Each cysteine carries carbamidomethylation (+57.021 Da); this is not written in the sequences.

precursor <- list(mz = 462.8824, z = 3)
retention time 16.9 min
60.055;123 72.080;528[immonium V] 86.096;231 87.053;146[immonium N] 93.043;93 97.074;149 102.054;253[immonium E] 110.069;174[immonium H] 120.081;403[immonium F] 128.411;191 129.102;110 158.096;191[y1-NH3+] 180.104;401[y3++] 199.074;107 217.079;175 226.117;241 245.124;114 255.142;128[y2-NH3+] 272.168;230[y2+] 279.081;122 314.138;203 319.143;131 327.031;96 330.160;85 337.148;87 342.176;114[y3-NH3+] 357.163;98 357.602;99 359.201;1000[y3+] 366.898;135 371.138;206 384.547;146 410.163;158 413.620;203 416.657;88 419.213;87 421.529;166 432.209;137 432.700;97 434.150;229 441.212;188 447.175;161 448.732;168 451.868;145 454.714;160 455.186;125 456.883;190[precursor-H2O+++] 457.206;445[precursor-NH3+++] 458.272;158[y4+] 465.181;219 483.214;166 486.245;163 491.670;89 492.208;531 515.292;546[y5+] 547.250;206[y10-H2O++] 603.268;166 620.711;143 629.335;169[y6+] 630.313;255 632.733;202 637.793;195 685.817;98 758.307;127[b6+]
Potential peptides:
  FQHDTENGVSPR - 90%
Modified residues: none | Elemental formula: C58H87N19O21 | Calculated monoisotopic mass: 1385.6324 Da | Share of listed intensity explained: 43% | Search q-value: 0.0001 | Source protein: 2-oxoglutarate synthase subunit KorA (porA, I3R4C1) | Residues: 434-445 | Protein's organism: Haloferax mediterranei | Stretches of unproven order: F1-E6, P11-R12

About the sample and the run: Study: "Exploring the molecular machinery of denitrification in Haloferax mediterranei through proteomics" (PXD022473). The analysed material came from Haloferax mediterranei ATCC 33500. Experimental condition: strain: R-4 (ATCC 33500); material: membrane fraction (detergent micelles); genotype: wild type; treatment: anaerobic with 50 mM nitrate (denitrifying); time: 6 days anaerobic incubation; medium: 20% salt water with 0.5% yeast extract; extract: Triton X-100 solubilised membrane proteins; method: reversed-phase peptide LC, positive ESI QTOF, Auto MS/MS. Proteins were digested with trypsin. Peptides were fragmented with CID.